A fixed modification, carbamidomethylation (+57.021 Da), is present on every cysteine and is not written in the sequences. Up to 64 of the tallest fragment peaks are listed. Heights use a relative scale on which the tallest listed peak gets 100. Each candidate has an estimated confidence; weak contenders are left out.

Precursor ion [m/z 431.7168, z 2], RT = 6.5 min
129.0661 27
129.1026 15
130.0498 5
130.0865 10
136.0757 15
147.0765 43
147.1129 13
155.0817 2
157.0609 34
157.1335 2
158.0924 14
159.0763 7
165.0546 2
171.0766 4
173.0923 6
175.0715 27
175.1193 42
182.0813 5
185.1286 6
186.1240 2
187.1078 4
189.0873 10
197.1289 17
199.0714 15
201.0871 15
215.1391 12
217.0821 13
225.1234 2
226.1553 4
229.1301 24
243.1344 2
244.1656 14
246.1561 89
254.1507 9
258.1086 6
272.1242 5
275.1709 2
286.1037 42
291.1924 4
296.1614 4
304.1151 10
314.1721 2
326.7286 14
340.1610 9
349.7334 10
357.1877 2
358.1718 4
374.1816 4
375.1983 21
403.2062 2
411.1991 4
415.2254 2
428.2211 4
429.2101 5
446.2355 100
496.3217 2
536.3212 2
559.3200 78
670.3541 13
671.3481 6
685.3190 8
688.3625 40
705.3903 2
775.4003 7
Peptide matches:
1. SSEIAEAR: 99%
PTMs: none; Calculated monoisotopic mass: 861.4192 Da; Precursor error: -0.2 ppm; Intensity explained: 75%; Neutral mass: 861.419 Da
Matched peaks: y1 at 175.12, y2 at 246.16, y3 at 375.20, y4 at 446.24, y5 at 559.32, y6 at 688.36, y7 at 775.40, b2 at 175.07, b3 at 304.12, y1-NH3 at 158.09, y2-NH3 at 229.13, y3-H2O at 357.19, y3-NH3 at 358.17, y4-H2O at 428.22, y4-NH3 at 429.21, y6-H2O at 670.35, b2-H2O at 157.06, b3-H2O at 286.10, a2 at 147.08, internal IA-CO at 157.13, internal AE-CO at 173.09, internal IA at 185.13, internal SE-CO at 189.09, internal SE-H2O at 199.07, internal AE at 201.09, internal EI-CO at 215.14, internal SE at 217.08, internal EI-H2O at 225.12, internal EI at 243.13, internal AEA at 272.12, internal EIA-H2O at 296.16, internal EIA at 314.17

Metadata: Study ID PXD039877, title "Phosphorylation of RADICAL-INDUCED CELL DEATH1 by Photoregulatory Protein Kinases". Species of origin: Arabidopsis thaliana. Digestion protease: trypsin. Spectra from Q Exactive HF, fragmentation method HCD.